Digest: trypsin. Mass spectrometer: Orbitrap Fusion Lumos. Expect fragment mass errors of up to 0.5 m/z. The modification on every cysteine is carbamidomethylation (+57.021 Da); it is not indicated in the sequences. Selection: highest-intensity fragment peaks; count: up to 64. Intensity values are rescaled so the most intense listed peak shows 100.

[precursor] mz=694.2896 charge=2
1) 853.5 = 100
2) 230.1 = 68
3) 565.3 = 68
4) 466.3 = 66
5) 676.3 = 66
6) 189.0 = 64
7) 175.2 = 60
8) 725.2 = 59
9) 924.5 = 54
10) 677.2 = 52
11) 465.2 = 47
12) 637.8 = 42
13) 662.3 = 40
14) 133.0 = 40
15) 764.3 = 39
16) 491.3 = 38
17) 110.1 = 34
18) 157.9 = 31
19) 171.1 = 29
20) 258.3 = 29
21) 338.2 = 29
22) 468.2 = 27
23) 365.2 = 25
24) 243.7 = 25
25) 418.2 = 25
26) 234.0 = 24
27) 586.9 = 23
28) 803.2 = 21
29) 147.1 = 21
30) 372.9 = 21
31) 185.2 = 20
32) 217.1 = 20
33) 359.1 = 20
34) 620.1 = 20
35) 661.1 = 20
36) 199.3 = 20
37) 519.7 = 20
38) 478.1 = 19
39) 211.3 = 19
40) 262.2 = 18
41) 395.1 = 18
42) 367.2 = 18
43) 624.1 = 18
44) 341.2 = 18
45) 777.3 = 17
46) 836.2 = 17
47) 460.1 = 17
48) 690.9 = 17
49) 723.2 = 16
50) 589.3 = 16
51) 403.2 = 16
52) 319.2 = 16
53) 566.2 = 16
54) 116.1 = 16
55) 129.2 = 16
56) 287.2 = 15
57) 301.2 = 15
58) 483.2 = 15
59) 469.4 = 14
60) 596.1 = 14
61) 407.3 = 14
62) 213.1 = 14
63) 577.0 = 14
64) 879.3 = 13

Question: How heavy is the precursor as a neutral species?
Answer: 1386.565 Da, obtained as 2 × (m/z − 1.00728).

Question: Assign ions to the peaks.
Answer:
175.2 y1 +R
338.2 y2 +Y
395.1 y3 +G
565.3 y5 +GL
725.2 y6 +C
853.5 y7 +Q
924.5 y8 +A
217.1 b2 +SE
359.1 b3-H2O
189.0 a2
566.2 y5 isotope

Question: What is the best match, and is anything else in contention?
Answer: {"SECSAQCGLGYR": "high"}

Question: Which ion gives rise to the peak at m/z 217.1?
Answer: Ion b2 is the peak at m/z 217.1: the first 2 residues (SE), charge 1+.

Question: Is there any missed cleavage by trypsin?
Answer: Missed cleavages: none.

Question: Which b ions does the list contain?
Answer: b2.